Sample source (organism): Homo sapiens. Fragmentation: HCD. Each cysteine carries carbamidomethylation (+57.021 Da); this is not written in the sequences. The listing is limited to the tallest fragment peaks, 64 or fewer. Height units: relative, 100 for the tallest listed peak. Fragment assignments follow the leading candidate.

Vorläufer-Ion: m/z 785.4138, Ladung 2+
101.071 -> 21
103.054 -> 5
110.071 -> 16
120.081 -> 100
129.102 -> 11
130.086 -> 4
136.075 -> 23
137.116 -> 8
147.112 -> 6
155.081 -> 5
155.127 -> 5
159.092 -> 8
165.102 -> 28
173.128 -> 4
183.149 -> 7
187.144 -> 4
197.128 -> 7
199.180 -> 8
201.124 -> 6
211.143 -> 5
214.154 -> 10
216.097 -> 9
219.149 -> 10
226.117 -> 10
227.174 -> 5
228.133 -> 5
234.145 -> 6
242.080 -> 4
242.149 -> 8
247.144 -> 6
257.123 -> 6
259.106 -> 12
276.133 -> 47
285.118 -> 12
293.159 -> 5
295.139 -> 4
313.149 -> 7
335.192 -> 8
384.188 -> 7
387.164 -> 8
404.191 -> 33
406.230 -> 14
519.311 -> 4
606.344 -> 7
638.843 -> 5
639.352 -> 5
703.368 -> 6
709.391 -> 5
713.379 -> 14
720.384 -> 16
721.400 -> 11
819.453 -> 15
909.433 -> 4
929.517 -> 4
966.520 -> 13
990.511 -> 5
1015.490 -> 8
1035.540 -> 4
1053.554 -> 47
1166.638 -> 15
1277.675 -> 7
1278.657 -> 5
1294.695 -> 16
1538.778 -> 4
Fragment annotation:
| m/z | ion |
|---|---|
| 101.071 | imm Q |
| 120.081 | imm F |
| 129.102 | y1-H2O |
| 130.086 | y1-NH3 |
| 147.112 | y1 |
| 173.128 | internal-IS-CO |
| 201.124 | internal-IS |
| 214.154 | internal-QI-CO |
| 219.149 | internal-FV-CO |
| 234.145 | y2 |
| 242.149 | internal-QI |
| 247.144 | internal-FV |
| 257.123 | internal-QQ |
| 259.106 | b2-NH3 |
| 276.133 | b2 |
| 335.192 | y3 |
| 387.164 | b3-NH3 |
| 404.191 | b3 |
| 406.230 | y4 |
| 519.311 | y5 |
| 606.344 | y6 |
| 638.843 | y12-H2O 2+ |
| 720.384 | y7 |
| 819.453 | y8 |
| 966.520 | y9 |
| 1035.540 | y10-H2O |
| 1053.554 | y10 |
| 1166.638 | y11 |
| 1277.675 | y12-NH3 |
| 1294.695 | y12 |
Potential peptides:
* FQQISFVNSIATSK (confidence 99%)
Error: -4.3 ppm
Share of listed intensity explained: 64%
Bond coverage: 12 of 13
Precursor neutral mass: 1568.813 Da